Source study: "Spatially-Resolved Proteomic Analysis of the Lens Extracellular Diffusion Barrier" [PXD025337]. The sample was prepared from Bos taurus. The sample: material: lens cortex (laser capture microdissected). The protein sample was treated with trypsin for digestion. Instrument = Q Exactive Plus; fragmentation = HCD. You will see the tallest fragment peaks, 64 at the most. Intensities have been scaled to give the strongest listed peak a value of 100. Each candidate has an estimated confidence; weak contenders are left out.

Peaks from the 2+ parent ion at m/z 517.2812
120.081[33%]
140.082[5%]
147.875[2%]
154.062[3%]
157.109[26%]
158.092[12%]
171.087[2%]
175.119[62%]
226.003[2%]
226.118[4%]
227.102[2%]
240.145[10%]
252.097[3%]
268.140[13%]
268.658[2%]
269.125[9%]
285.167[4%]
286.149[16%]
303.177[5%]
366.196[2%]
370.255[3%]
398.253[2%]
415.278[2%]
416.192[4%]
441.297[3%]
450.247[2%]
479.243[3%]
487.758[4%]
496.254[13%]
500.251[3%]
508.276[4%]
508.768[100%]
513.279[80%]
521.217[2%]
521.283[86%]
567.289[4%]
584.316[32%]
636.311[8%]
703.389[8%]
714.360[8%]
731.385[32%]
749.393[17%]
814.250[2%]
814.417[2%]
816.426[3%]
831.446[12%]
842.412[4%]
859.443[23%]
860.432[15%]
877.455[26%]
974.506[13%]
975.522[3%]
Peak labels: 175.119 (y1), 303.177 (y2), 450.247 (y3), 521.283 (y4), 636.311 (y5), 749.393 (y6), 877.455 (y7), 285.167 (b2), 398.253 (b3), 513.279 (b4), 584.316 (b5), 731.385 (b6), 366.196 (b6 2+), 859.443 (b7), 157.109 (y1-H2O), 158.092 (y1-NH3), 286.149 (y2-NH3), 860.432 (y7-NH3), 268.140 (b2-NH3), 496.254 (b4-NH3), 567.289 (b5-NH3), 714.360 (b6-NH3), 842.412 (b7-NH3), 370.255 (a3), 703.389 (a6), 831.446 (a7), 508.276 (parent-H2O 2+), 508.768 (parent-NH3 2+), 120.081 (F immonium)
Proposed sequence: RQLDAFQR
How sure: 0.99
Monoisotopic mass: 1032.5465 Da
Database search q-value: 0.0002
From protein: Filensin (BFSP1, Q06002)
Protein positions: 69-76
Organism: Bos taurus
Measured neutral mass: 1032.548 Da
Residues the ladder does not order: none